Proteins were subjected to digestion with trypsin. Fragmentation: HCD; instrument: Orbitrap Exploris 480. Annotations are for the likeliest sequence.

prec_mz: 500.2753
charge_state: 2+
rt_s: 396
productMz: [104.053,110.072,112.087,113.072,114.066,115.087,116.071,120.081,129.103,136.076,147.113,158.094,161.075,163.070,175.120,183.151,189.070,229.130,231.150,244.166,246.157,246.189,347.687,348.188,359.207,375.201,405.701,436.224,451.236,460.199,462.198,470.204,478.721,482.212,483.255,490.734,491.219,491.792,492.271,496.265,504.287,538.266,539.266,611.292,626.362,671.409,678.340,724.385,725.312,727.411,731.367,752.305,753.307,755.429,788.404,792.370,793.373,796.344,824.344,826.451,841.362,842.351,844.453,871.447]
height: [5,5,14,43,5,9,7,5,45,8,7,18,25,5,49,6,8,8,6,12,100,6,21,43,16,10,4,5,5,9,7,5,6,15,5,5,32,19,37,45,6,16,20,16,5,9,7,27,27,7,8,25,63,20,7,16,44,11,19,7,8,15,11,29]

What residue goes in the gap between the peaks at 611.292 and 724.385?
The match is leucine or isoleucine (L/I): gap 113.093, residue mass 113.084.

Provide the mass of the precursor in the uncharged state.
(m/z − 1.00728) × 2 = 998.536 Da.

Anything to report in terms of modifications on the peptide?
No, there is none to report.

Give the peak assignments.
110.072,imm(H)
112.087,imm(R-NH3)
120.081,imm(F)
158.094,y(1)-NH3
175.120,y(1)
359.207,y(3)
436.224,y(7)++
496.265,y(4)
504.287,b(4)
611.292,y(5)
724.385,y(6)
871.447,y(7)

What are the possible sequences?
KFLDHPSR
How sure: very strong
Further peaks fit a co-eluting peptide: GMDRYEAR, 2+, precursor 499.23. Ions: b(2) 189.070, y(2) 246.157, y(3) 375.201, b(4) 460.199, y(4) 538.266, b(6) 752.305